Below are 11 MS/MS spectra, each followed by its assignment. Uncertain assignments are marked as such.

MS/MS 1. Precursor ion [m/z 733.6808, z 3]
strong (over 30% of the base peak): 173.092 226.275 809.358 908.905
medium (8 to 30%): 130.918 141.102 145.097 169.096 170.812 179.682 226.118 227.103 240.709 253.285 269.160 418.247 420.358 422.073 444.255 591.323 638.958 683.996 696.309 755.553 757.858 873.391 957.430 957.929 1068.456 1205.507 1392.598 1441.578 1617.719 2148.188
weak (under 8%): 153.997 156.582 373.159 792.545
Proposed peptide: TALPAGAPESVHW[+15.9949]C[+57.0215]DFPATR (0.75); or none of these (0.25)
Marked peaks:
internal PA-CO	141.10
a2	145.10
internal PA	169.10
b2	173.09
internal PAG	226.12
internal PE	227.10
y4	444.26
y5	591.32
y11^2	696.31
y13^2	809.36
y15^2	873.39
y16^2	908.91
y17^2	957.43
y17^2 iso1	957.93
y8	1068.46
y9	1205.51
y13	1617.72

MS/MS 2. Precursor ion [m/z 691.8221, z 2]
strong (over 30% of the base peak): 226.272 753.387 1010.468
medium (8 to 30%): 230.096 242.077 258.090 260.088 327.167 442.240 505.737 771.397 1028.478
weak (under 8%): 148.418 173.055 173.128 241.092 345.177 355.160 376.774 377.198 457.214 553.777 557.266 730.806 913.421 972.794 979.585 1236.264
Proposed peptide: GDSLPC[+57.0215]PVDLN[-17.0265]GR (0.70); or none of these (0.30)
Marked peaks:
b2	173.06
internal PC[+57.0215]-CO	230.10
b3-H2O	242.08
internal PC[+57.0215]	258.09
b3	260.09
b4-H2O	355.16
y7^2	377.20
y4	442.24
y8^2	457.21
y9^2	505.74
y5	557.27
y7	753.39
y8	913.42
y9	1010.47

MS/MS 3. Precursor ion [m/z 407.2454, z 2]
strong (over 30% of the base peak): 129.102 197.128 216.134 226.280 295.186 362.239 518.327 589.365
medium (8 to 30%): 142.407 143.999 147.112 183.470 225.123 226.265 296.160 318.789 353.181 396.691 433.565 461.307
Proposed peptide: [-18.0106]-ELAGVSKK (0.75); or none of these (0.25)
Marked peaks:
y1-H2O	129.10
y1	147.11
a2	197.13
internal SK	216.13
b2	225.12
y6^2	295.19
b3	296.16
b4	353.18
y3	362.24
y4	461.31
y5	518.33
y6	589.37

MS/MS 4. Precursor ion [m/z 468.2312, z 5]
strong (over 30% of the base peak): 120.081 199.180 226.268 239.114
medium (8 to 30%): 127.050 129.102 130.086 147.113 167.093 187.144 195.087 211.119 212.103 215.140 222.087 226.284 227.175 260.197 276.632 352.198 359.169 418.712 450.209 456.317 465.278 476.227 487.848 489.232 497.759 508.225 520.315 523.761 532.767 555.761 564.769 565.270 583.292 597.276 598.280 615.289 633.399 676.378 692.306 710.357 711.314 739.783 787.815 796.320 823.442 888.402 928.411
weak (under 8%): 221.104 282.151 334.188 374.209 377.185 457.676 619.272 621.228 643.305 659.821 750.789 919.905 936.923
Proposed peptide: IITHPNFNGNTLDNDIM[+15.9949]LIK + a potassium ion in place of a proton (+37.956 Da) (site open) (0.90)
Marked peaks:
immonium F	120.08
y1-H2O	129.10
y1-NH3	130.09
y1	147.11
y3^2	187.14
a2	199.18
internal TH-CO	211.12
internal PN	212.10
internal IT	215.14
internal TH-H2O	221.10
b2	227.18
internal TH	239.11
y2	260.20
internal ITH-H2O	334.19
internal ITH	352.20
internal PNF	359.17
internal IM[+15.9949]L	374.21
internal THPN	450.21
y4-CH4SO	456.32
b4	465.28
y8-CH4SO^2	476.23
b9^2	497.76
y8^2	508.23
y4	520.32
y9-H2O^2	555.76
y9^2	564.77
y9^2 iso1	565.27
y10-CH4SO^2	583.29
y10^2	615.29
y5	633.40
b6	676.38
y12-NH3^2	692.31
b7	823.44
y15^2	888.40
y16-NH3^2	928.41
y16^2	936.92

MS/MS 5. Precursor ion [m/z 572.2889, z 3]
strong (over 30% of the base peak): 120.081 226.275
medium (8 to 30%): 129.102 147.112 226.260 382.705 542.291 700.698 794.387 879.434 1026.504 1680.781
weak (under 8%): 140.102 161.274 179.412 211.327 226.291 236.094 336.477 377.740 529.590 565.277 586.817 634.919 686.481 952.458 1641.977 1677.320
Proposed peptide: KGDQLFFDW[+3.9949]RPSSK (0.35); or none of these (0.65)
Marked peaks:
immonium F	120.08
y1-H2O	129.10
y1	147.11
y6^2	382.71
y13^3	529.59
b5	542.29
y7	879.43
y8	1026.50

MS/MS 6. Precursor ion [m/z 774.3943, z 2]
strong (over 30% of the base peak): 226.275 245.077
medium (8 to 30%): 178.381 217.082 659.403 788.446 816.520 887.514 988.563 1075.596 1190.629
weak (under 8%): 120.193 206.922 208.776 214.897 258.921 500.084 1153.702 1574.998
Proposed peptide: DELDSTVESVVGAVK (0.99)
Mods: none
Specificity: one end was not made by the enzyme
Marked peaks:
a2	217.08
b2	245.08
y7	659.40
y8	788.45
y9	887.51
y10	988.56
y11	1075.60
y12	1190.63

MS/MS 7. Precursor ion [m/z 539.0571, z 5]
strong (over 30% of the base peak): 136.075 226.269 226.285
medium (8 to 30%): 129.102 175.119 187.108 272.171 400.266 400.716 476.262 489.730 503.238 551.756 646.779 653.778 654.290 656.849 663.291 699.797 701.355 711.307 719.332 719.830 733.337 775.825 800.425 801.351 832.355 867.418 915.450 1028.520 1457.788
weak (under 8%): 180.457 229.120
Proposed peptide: IDKHPNADSLYLEEIDVGEDKPR and a calcium ion in place of two protons (+37.947 Da), position not fixed by the fragments (0.90)
Marked peaks:
immonium Y	136.08
y1	175.12
b2	229.12
y2	272.17
y3	400.27
y7^2	400.72
b4-H2O	476.26
b9^2	489.73
y11-H2O^2	653.78
y6	701.36
y12^2	719.33
y12^2 iso1	719.83
y19^3	733.34
y7	800.43
b14^2	832.36
y8	915.45
y9	1028.52

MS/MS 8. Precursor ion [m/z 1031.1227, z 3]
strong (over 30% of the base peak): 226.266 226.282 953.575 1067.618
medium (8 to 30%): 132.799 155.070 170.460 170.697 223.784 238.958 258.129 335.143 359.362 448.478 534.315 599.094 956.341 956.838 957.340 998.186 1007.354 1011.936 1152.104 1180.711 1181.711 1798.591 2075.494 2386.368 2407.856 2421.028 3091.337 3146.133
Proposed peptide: C[+39.9949]GYEDARGDQC[+57.0215]DGC[+57.0215]GNLLNPTELIRPK (0.35); or none of these (0.65)
Marked peaks:
y9^2	534.32
y8	953.58
b17^2	956.34
b17^2 iso1	956.84
b17^2 iso2	957.34
b9	1007.35
y9	1067.62
y10	1180.71
y10 iso1	1181.71
b16	1798.59

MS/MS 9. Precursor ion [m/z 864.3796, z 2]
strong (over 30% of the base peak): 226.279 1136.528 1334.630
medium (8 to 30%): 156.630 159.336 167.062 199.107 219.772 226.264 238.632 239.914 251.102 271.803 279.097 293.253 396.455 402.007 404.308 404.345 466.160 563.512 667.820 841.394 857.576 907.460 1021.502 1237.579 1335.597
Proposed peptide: DYDPTN[+0.9840]NYNNLLDR (0.85); or none of these (0.15)
Mods: deamidation on N6
Marked peaks:
a2	251.10
b2	279.10
y11^2	667.82
y7	907.46
y8	1021.50
y9	1136.53
y10	1237.58
y11	1334.63

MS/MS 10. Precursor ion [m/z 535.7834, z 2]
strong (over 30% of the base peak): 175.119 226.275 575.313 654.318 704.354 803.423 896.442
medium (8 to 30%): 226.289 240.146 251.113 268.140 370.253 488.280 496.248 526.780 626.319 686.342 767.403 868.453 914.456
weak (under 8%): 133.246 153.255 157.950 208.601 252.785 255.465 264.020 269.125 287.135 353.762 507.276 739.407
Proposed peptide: [-18.0106]-ERVESAIER (0.70); or none of these (0.30)
Marked peaks:
y1	175.12
a2	240.15
b2-NH3	251.11
b2	268.14
y2-NH3	287.14
y4	488.28
b4	496.25
precursor-H2O^2	526.78
y5	575.31
a6	626.32
b6	654.32
y6-H2O	686.34
y6	704.35
a7	739.41
b7	767.40
y7	803.42
a8	868.45
b8	896.44

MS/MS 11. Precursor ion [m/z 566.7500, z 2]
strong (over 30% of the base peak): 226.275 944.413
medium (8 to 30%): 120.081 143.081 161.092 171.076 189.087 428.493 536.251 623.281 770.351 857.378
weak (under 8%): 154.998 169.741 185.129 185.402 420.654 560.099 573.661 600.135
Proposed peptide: unknown

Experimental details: Species in the dataset: Synechocystis sp. PCC 6803 and Chlamydomonas reinhardtii. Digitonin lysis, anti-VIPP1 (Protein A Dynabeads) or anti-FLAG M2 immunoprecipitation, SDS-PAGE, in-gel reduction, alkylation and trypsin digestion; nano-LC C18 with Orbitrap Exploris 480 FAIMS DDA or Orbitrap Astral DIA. Sample conditions: extract: co-immunoprecipitation eluate, in-gel trypsin digest. The enzyme used for digestion was trypsin. Ion dissociation was performed by HCD.